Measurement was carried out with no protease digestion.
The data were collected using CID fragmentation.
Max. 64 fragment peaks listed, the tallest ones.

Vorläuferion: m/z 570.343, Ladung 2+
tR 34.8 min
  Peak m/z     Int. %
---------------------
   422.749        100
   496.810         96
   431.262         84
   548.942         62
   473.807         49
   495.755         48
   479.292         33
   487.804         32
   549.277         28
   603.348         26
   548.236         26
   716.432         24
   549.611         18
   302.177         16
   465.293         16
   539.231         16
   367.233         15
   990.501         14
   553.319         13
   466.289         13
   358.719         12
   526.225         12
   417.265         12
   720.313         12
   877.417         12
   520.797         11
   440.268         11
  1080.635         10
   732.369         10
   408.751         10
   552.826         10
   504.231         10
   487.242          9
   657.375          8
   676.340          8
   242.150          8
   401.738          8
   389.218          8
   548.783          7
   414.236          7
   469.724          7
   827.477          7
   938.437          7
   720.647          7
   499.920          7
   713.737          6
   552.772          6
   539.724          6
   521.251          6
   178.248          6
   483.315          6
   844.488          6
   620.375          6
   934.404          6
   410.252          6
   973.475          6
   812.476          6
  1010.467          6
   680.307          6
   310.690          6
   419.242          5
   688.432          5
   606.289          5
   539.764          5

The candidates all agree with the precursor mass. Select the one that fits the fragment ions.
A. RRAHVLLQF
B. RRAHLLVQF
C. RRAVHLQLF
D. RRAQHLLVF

C

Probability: 99%
Fragment matches: b(7)-NH3²⁺ at 422.749, b(7)²⁺ at 431.262, b(8)-NH3²⁺ at 479.292, b(8)²⁺ at 487.804, b(5)-NH3 at 603.348, b(6)-NH3 at 716.432, b(5)-NH3²⁺ at 302.177, b(6)²⁺ at 367.233, b(4)-NH3 at 466.289, b(6)-NH3²⁺ at 358.719, y(5) at 657.375, y(3)-H2O at 389.218, y(7) at 827.477, b(4) at 483.315, b(7)-NH3 at 844.488, b(5) at 620.375, b(5)²⁺ at 310.690